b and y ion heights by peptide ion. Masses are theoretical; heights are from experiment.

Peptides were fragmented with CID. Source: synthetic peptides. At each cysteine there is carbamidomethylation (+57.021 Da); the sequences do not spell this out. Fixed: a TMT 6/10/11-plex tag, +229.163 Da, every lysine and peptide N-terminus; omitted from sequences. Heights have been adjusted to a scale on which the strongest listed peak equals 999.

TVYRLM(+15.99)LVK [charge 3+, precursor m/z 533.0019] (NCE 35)
188.642 30 y1^2
238.176 10 y2^2
294.718 20 y3^2
331.218 130 b1
368.235 40 y4^2
375.229 390 b4^2
376.276 999 y1
424.777 80 y5^2
430.286 210 b2
431.771 90 b5^2
475.344 859 y2
502.828 150 y6^2
505.289 240 b6^2
561.831 90 b7^2
584.360 160 y7^2
588.428 739 y3
593.350 120 b3
611.365 240 b8^2
633.894 270 y8^2
735.464 100 y4
749.451 20 b4
848.548 70 y5
862.535 20 b5

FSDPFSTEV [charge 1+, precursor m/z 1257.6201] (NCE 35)
377.239 20 b1
464.271 50 b2
579.298 999 b3
676.350 10 b4
679.330 50 y6
823.419 110 b5
910.451 90 b6
1011.498 100 b7
1140.541 330 b8

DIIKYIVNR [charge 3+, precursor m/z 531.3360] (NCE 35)
175.119 100 y1
289.162 10 y2
345.197 220 b1
388.230 40 y3
458.281 80 b2
464.815 440 b4^2
501.314 40 y4
511.321 140 y6^2
546.347 390 b5^2
567.863 80 y7^2
571.365 50 b3
602.889 500 b6^2
624.406 300 y8^2
652.423 320 b7^2
664.378 90 y5
709.445 999 b8^2
1091.687 20 b5